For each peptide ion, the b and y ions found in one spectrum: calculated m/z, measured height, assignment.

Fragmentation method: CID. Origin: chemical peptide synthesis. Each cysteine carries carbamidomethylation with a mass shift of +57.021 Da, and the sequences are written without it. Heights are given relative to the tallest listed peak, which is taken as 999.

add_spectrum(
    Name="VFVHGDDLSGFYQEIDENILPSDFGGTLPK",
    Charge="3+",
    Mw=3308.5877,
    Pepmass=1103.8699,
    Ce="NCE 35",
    MZ=np.array([1707.801,1602.801,1594.717,1533.722,1477.180,1465.675,1426.656,1369.635,1358.731,1337.616,1296.100,1244.688,1238.587,1195.071,1174.553,1146.545,1131.604,1090.003,1068.528,1033.461,1027.484,1018.520,976.439,970.463,922.967,921.468,911.918,883.431,854.404,834.436,797.862,770.347,719.409,572.340,566.306,509.764,357.250]),
    rel_int=np.array([20,30,20,40,20,20,20,30,30,30,20,40,20,10,50,320,480,480,50,110,10,999,50,20,30,20,30,20,30,20,20,10,40,20,30,20,10]),
    assignment=["b15+","y15+","b14+","b28++","b27++","b13+","b26++","b24++","y13+","b12+","b23++","y12+","b22++","b21++","b11+","b20++","y11+","b19++","y19++","b18++","b10+","y10+","b17++","b9+","y17++","y9+","b16++","b8+","b15++","y8+","b14++","b7+","y7+","y6+","y11++","y10++","y3+"]
)

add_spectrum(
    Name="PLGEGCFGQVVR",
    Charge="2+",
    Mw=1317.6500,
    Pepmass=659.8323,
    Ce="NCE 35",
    MZ=np.array([1221.604,1144.546,1108.520,1051.499,1045.477,946.409,922.456,865.435,818.350,761.329,705.404,614.260,611.306,558.336,554.764,526.253,501.314,461.732,454.230,433.221,397.208,373.256,353.206,274.187,268.166,211.144]),
    rel_int=np.array([119,135,999,119,102,119,728,186,51,85,254,152,339,372,152,51,102,34,51,34,186,119,17,102,85,102]),
    assignment=["y11+","b11+","y10+","y9+","b10+","b9+","y8+","y7+","b8+","b7+","y6+","b6+","y11++","y5+","y10++","y9++","y4+","y8++","b5+","y7++","b4+","y3+","y6++","y2+","b3+","b2+"]
)

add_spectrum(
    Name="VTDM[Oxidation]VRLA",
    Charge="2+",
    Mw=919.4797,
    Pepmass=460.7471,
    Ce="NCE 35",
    MZ=np.array([831.439,821.419,720.371,718.355,605.344,562.254,416.223,411.213,360.689,359.240,316.150,203.139,201.123]),
    rel_int=np.array([59,196,999,215,137,118,333,333,235,372,59,78,313]),
    assignment=["b7+","y7+","y6+","b6+","y5+","b5+","b7++","y7++","y6++","y3+","b3+","y2+","b2+"]
)